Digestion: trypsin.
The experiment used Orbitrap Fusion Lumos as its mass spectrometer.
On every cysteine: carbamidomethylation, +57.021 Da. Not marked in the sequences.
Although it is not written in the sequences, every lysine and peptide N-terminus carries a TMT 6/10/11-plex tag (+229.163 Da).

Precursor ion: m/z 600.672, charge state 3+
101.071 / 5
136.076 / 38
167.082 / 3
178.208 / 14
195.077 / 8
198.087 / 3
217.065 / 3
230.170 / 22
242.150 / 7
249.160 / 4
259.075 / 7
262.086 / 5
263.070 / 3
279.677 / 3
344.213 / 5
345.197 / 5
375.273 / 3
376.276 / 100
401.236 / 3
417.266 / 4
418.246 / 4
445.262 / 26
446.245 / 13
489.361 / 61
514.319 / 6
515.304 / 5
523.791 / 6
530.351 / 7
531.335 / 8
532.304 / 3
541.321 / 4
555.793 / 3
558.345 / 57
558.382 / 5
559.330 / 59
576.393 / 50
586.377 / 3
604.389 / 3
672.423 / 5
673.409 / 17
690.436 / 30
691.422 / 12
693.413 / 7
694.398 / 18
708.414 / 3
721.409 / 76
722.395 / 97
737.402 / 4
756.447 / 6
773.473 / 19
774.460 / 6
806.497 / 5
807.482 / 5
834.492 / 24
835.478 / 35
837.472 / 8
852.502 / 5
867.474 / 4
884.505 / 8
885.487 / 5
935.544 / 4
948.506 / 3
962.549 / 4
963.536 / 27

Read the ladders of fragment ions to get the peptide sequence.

Precursor record: m/z 600.672 | charge 3+ | neutral mass 1798.994 Da.

From a start of water plus a proton (19.018), the y ions read from the C-terminal end:
y1 376.276: +357.258 = K(+229.16)
y2 489.361: +113.085 = L/I
y3 576.393: +87.032 = S
y4 690.436: +114.043 = N
y5 837.472: +147.036 = M(+15.99)
Remainder from the last y ion to MH+: 962.53 = a gap, left open

Beginning at a proton (1.007), read the b ions from the N-terminus:
b1 344.213: +343.206 = N with the terminal +229.16
b2 445.262: +101.049 = T
b3 558.345: +113.083 = L/I
b4 721.409: +163.064 = Y
b5 834.492: +113.083 = L/I
b6 963.536: +129.044 = E

The sequence assigned to this spectrum is NTLYLEM(ox)NSLK, and its computed mass is 1798.990 Da. Caveat: nothing in these steps tells L from I.

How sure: high, 99%
Ion assignments: immonium Y at 136.076, intact tag at 230.170, int(M(ox)N) at 262.086, b1+ at 344.213, y1+ at 376.276, a2+ at 417.266, b2+ at 445.262, y2+ at 489.361, a3+ at 530.351, b3-NH3+ at 541.321, b3+ at 558.345, y3-H2O+ at 558.382, y3+ at 576.393, y4-H2O+ at 672.423, y4-NH3+ at 673.409, y4+ at 690.436, a4+ at 693.413, b4+ at 721.409, y5-CH4SO+ at 773.473, a5+ at 806.497, b5+ at 834.492, y5+ at 837.472, a6+ at 935.544, y6-H2O+ at 948.506, b6+ at 963.536